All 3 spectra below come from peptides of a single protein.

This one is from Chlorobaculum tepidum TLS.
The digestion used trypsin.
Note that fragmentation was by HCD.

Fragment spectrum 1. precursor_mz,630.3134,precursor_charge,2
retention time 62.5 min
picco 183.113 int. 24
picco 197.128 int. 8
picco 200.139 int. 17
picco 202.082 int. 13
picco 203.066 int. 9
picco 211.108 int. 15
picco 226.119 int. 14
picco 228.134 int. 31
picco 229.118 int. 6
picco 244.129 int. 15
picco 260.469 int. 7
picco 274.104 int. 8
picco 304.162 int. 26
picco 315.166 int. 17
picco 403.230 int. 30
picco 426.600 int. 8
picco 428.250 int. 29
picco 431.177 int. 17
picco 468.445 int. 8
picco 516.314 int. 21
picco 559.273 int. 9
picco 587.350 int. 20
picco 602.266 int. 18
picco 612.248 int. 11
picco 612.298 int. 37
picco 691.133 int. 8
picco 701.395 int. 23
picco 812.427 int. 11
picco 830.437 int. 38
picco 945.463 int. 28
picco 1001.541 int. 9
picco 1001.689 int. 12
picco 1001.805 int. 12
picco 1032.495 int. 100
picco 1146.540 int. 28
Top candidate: LNSDENALVER (0.99)
Marked peaks:
- 200.139: a2
- 202.082: int(NS)
- 203.066: int(SD)
- 211.108: b2-NH3
- 228.134: b2
- 229.118: int(VE)
- 304.162: y2
- 315.166: b3
- 403.230: y3
- 516.314: y4
- 587.350: y5
- 701.395: y6
- 812.427: y7-H2O
- 830.437: y7
- 945.463: y8
- 1032.495: y9
- 1146.540: y10

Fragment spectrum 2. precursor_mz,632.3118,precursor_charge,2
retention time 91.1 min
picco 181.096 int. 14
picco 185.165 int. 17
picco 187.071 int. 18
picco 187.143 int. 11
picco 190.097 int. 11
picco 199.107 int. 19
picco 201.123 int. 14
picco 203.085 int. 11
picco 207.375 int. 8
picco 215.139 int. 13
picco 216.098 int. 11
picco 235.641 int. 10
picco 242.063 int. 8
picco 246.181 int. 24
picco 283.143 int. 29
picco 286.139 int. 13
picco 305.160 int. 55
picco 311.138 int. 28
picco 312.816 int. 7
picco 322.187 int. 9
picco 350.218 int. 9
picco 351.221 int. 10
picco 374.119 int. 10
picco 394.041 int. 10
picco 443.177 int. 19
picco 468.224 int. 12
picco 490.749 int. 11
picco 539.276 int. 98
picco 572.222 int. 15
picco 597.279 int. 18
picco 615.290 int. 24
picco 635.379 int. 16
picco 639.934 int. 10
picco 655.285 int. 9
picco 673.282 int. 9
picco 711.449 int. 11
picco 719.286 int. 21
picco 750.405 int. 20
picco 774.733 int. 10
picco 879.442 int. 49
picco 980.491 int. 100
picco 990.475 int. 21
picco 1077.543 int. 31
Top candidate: GEPTEDEFLVK (0.99)
Marked peaks:
- 181.096: int(PT-H2O)
- 187.071: b2
- 199.107: int(PT)
- 246.181: y2
- 374.119: int(EDE)
- 443.177: int(PTED)
- 490.749: y8 2+
- 539.276: y9 2+
- 572.222: int(PTEDE)
- 635.379: y5
- 719.286: int(PTEDEF)
- 750.405: y6
- 879.442: y7
- 980.491: y8
- 1077.543: y9

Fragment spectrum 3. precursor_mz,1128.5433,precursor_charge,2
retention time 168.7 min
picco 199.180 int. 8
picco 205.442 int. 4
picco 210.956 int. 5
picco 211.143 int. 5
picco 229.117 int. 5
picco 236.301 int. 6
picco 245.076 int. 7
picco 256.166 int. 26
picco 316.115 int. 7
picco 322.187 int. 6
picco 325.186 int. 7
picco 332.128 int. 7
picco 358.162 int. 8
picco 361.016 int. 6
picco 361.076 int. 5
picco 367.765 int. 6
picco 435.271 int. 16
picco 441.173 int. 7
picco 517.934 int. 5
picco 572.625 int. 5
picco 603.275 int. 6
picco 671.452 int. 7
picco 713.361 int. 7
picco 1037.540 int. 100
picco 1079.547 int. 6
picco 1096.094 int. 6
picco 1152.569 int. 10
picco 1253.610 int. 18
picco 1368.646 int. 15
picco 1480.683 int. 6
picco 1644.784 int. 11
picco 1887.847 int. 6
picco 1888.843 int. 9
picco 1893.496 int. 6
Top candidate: AALIDEFQDTDPVQYDIFR (0.99)
Marked peaks:
- 229.117: int(ID)
- 245.076: int(DE)
- 256.166: b3
- 322.187: y2
- 325.186: int(PVQ)
- 358.162: int(IDE)
- 435.271: y3
- 603.275: int(PVQYD)
- 713.361: y5
- 1037.540: y8
- 1152.569: y9
- 1253.610: y10
- 1368.646: y11
- 1887.847: y15
- 1888.843: y15 iso1

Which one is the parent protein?
RecBCD enzyme subunit RecB (recB, Q8KDI1).

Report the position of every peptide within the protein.
GEPTEDEFLVK (79-89), AALIDEFQDTDPVQYDIFR (375-393), LNSDENALVER (611-621).

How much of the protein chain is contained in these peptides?
They cover 3% of the protein, 41 of its 1199 residues.